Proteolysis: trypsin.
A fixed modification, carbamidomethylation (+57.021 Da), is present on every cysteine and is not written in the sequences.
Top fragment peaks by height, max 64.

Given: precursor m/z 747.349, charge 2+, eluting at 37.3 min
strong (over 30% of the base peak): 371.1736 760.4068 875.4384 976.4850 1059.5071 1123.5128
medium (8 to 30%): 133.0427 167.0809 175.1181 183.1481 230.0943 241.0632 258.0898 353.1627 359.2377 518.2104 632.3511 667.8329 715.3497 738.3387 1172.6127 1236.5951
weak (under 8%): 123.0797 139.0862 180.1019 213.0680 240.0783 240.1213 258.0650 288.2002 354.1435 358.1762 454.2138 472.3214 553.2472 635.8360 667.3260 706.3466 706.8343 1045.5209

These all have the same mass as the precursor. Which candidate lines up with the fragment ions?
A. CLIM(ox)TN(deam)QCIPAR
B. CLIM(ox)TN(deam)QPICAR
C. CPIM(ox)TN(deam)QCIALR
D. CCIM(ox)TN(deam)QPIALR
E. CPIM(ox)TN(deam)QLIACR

Option C. Matches (b and y ions) = 2 for A, 2 for B, 14 for C, 5 for D and 11 for E.

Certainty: 0.98
Annotation: 371.17 is b(3); 976.49 is y(8); 760.41 is y(6); 875.44 is y(7); 1123.51 is y(9); 738.34 is precursor-18^2+; 258.09 is b(2); 133.04 is a(1); 632.35 is y(5); 359.24 is y(3); 230.09 is a(2); 715.35 is precursor-64^2+; 175.12 is y(1); 1236.60 is y(10); 518.21 is b(4); 353.16 is b(3)-18; 288.20 is y(2); 667.33 is y(11)^2+; 472.32 is y(4); 553.25 is y(9)-18^2+; 358.18 is internal-PIM(ox); 240.08 is b(2)-18